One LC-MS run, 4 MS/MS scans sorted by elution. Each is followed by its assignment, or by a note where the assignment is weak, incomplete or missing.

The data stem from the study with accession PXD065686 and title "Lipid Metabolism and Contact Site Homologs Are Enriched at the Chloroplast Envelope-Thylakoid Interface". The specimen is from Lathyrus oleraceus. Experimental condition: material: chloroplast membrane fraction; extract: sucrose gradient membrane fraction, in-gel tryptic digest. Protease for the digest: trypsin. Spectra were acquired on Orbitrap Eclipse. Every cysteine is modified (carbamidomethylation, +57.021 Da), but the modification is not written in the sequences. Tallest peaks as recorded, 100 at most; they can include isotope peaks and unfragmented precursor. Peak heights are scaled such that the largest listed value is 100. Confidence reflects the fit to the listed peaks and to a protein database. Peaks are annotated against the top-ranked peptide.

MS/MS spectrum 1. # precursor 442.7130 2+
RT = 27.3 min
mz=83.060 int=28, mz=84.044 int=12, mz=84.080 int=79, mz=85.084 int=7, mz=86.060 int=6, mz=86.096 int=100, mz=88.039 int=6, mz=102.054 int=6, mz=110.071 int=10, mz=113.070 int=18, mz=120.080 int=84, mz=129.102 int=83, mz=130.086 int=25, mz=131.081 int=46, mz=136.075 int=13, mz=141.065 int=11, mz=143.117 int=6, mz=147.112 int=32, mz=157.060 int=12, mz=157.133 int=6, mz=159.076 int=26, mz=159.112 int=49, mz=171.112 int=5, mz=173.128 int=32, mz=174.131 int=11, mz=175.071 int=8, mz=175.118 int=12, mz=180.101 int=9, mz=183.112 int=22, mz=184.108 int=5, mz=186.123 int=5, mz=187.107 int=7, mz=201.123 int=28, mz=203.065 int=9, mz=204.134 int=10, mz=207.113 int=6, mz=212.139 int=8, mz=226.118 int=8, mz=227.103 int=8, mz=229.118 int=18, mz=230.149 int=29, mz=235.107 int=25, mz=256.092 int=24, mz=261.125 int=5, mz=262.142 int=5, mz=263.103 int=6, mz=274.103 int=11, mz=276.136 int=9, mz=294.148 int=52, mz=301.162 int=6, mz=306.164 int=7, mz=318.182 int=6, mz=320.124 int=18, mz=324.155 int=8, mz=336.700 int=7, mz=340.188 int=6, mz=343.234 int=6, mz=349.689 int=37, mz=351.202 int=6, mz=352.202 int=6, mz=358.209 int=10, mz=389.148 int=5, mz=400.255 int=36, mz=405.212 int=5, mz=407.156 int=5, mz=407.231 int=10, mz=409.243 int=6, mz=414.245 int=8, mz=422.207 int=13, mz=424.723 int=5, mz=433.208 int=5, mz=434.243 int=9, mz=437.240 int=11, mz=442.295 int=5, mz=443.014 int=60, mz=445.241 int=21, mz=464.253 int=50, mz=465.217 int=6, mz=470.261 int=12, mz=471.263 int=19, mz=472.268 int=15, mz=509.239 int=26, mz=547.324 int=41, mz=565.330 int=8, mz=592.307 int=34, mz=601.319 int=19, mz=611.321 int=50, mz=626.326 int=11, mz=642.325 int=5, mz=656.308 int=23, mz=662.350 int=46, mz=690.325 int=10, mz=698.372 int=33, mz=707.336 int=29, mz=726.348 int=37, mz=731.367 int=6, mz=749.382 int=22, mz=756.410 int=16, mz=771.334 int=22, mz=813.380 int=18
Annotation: y1 +K (147.112); y2 +M(+15.99) (294.148); y4 +GA (422.207); y5 +S (509.239); y6 +F (656.308); y7 +D (771.334); b2 +LD (229.118); y1-H2O (129.102); y1-NH3 (130.086); y2-CH4SO (230.149); y2-H2O (276.136); y4-CH4SO (358.209); y5-CH4SO (445.241); y6-CH4SO (592.307); y7-CH4SO (707.336); a2 (201.123); int DFSG (407.156); imm. K-NH3 (84.080); imm. L/I (86.096); imm. D (88.039); imm. F (120.080); imm. K-NH3 13C (85.084)
Match: LDFSGAM(+15.99)K
Confidence: 95%
Molecular formula: C38H61N9O13S; Stretches of unproven order: G5-A6
Probable co-eluting peptide: ASDFGLM(+15.99)K (2+), giving b2 (159.076); b3 (274.103); y3 (407.231); y4 (464.253); y5 (611.321); y6 (726.348); y7 (813.380)

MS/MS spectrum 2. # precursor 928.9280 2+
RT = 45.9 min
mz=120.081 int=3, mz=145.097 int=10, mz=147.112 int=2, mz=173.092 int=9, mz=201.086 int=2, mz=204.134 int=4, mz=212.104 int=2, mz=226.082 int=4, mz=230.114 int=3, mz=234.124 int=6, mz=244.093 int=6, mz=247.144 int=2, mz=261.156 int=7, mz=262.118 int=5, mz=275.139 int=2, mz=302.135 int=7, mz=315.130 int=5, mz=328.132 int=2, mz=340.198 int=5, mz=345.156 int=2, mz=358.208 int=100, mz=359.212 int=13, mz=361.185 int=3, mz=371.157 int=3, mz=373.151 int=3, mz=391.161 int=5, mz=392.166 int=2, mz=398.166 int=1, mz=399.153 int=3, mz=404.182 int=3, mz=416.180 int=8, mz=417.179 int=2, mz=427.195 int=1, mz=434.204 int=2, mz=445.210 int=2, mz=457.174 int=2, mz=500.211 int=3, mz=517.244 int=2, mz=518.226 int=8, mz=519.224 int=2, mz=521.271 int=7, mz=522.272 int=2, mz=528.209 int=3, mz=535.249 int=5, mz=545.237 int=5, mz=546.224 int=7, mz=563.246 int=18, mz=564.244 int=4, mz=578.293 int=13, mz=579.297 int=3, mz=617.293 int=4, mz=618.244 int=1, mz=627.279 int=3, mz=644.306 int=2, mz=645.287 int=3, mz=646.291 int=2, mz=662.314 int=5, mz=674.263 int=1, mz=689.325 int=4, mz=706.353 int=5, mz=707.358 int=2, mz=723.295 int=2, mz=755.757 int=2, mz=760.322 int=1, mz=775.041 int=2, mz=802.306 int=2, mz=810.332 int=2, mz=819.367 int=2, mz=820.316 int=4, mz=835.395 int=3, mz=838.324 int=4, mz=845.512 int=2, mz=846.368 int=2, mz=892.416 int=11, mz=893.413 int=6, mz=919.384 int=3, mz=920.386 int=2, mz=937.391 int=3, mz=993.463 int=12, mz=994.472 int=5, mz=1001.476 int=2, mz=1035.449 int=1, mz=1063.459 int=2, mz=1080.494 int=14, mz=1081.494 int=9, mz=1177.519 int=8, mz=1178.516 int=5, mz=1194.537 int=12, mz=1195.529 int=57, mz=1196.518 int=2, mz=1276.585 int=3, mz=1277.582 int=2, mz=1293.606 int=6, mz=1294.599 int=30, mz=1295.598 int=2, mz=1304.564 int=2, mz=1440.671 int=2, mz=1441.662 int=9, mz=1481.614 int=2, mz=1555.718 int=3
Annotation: none
Match: not identified

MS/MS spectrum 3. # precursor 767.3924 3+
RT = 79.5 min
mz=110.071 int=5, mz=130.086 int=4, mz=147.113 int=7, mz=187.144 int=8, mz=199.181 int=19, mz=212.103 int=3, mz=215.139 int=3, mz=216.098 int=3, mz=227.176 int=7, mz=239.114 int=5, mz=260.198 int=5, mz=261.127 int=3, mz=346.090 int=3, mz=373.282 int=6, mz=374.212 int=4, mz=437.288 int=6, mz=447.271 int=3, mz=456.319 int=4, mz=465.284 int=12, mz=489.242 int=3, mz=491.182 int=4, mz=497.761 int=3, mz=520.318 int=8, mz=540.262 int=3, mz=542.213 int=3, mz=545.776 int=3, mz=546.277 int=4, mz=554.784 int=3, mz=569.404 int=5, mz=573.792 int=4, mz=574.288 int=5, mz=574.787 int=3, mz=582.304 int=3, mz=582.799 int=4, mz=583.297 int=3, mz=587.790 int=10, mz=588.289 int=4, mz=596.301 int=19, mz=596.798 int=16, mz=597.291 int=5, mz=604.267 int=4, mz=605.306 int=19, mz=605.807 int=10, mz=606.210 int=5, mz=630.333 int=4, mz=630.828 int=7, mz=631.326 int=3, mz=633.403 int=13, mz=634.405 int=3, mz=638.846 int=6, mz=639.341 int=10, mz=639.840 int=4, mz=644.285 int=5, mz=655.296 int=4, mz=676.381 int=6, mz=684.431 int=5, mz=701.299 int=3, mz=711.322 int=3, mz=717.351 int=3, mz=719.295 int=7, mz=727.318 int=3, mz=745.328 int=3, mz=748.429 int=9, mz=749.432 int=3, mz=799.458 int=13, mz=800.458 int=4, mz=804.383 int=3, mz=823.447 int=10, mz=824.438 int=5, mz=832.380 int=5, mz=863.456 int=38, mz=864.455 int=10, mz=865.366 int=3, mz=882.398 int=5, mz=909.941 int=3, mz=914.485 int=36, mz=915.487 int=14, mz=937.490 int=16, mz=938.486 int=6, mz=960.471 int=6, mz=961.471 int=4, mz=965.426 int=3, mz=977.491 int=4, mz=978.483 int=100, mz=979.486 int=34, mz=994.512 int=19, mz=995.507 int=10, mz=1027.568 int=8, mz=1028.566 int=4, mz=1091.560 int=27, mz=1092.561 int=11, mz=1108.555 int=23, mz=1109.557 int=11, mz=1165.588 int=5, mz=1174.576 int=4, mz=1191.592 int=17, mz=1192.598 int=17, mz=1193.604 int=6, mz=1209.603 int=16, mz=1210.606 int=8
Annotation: y1 +K (147.113); y2 +I (260.198); y3 +L (373.282); y3²⁺ (187.144); y4 +M(+15.99) (520.318); y5 +I (633.403); y6 +D (748.429); y8 +DN (977.491); b2 +II (227.176); b4 +TH (465.284); b6 +PN (676.381); b7 +F (823.447); b8 +N (937.490); b9 +G (994.512); b9²⁺ (497.761); b10 +N (1108.555); b10²⁺ (554.784); b11 +T (1209.603); b11²⁺ (605.306); y1-NH3 (130.086); y4-CH4SO (456.319); y5-CH4SO (569.404); y6-CH4SO (684.431); y8-NH3 (960.471); b4-H2O (447.271); b9-NH3²⁺ (489.242); b10-H2O²⁺ (545.776); b11-H2O (1191.592); b11-H2O²⁺ (596.301); a2 (199.181); a4 (437.288); int PN (212.103); int IT (215.139); int NT (216.098); int TH (239.114); int IM(+15.99) (261.127); int IM(+15.99)L (374.212); imm. H (110.071); b10-H2O²⁺ 13C (546.277); b11-H2O²⁺ 13C (596.798); b11²⁺ 13C (605.807); y5 13C (634.405); y6 13C (749.432); b8 13C (938.486); y8-NH3 13C (961.471); b9 13C (995.507); b10 13C (1109.557); b11-H2O 13C (1192.598); b11-H2O 13C2 (1193.604); b11 13C (1210.606)
Match: IITHPNFNGNTLDNDIM(+15.99)LIK selected as M+1
Confidence: 90%
Molecular formula: C101H163N27O32S; Stretches of unproven order: T3-H4, P5-N6, D13-N14

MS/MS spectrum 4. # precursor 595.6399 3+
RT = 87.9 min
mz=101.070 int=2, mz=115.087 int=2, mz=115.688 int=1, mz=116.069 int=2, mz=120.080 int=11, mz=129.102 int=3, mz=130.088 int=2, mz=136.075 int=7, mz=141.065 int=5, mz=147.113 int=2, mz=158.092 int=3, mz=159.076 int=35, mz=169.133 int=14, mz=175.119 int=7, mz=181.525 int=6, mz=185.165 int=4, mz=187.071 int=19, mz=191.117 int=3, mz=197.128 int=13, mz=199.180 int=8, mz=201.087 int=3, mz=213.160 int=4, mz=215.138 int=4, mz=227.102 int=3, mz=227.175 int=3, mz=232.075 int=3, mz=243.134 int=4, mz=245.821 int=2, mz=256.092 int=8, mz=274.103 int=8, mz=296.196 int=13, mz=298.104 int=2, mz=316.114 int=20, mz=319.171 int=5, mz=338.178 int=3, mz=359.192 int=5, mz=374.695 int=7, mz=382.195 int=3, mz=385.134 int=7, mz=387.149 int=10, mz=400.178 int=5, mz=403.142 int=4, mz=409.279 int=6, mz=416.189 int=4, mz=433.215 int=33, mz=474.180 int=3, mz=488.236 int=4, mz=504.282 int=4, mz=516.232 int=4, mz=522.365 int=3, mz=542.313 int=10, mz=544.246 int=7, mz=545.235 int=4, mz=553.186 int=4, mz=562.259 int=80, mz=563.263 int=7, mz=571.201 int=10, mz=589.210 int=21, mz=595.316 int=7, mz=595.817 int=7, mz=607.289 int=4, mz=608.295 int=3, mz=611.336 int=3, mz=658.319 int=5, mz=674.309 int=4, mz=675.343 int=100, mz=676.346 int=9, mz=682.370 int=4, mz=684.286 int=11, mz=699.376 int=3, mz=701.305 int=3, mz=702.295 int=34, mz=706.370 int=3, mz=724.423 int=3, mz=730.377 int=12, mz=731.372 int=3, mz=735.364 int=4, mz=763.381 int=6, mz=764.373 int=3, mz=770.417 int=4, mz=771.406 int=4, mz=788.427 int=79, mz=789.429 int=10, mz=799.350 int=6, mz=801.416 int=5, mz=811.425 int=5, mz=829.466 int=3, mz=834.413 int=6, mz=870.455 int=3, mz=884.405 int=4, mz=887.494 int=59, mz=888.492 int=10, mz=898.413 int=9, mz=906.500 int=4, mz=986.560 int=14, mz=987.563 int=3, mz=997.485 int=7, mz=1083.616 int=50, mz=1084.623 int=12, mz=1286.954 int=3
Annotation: none
Match: not identified